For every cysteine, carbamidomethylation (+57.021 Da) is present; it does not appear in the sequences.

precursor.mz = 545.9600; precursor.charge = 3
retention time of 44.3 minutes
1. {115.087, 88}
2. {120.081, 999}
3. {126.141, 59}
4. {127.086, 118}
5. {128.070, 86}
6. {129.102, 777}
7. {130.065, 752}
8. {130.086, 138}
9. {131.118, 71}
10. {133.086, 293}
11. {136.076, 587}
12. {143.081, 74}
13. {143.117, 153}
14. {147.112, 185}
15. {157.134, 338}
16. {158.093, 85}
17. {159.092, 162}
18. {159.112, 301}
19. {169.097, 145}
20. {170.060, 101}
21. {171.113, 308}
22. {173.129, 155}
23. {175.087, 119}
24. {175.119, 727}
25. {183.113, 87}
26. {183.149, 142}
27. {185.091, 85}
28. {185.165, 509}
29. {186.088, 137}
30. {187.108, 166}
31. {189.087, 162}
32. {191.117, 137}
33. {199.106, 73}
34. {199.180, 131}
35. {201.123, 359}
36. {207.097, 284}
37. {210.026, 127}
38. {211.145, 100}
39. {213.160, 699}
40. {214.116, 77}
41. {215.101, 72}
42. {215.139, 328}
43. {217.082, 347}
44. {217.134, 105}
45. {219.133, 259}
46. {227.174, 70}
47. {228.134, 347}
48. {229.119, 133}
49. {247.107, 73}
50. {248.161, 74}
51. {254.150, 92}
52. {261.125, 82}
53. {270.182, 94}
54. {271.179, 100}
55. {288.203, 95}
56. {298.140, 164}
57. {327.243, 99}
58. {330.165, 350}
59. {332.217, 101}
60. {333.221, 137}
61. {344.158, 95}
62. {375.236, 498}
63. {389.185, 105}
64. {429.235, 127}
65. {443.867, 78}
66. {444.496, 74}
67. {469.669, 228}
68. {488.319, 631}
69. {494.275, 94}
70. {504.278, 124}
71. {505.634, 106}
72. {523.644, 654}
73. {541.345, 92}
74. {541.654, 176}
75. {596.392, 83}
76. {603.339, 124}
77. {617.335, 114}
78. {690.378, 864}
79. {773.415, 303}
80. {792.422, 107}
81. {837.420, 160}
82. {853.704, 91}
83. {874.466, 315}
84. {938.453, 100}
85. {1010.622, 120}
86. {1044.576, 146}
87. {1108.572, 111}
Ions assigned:
175.119 y1 +R
288.203 y2 +L
375.236 y3 +S
488.319 y4 +I
690.378 y6 +SD
837.420 y7 +M(+15.99)
938.453 y8 +T
1108.572 y10 +GL
187.108 b2 +VS
429.235 b4 +EL
158.093 y1-NH3
271.179 y2-NH3
773.415 y7-CH4SO
874.466 y8-CH4SO
1044.576 y10-CH4SO
169.097 b2-H2O
298.140 b3-H2O
159.112 a2
270.182 internal-LVG
330.165 internal-SEL
Sequence: VSELVGLTM(+15.99)SDISLR
How sure: 0.99
Formula: C69H122N18O25S
Theoretical neutral mass: 1634.8549 Da
Precursor mass error: +2.0 ppm
Bond coverage: 10 of 14
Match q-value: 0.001
Neutral mass: 1634.858 Da
Order not fixed by the main ion series: V1-S2, E3-L4, G6-L7, S10-D11

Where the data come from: The digesting enzyme was trypsin. Tandem mass spectra were obtained by HCD.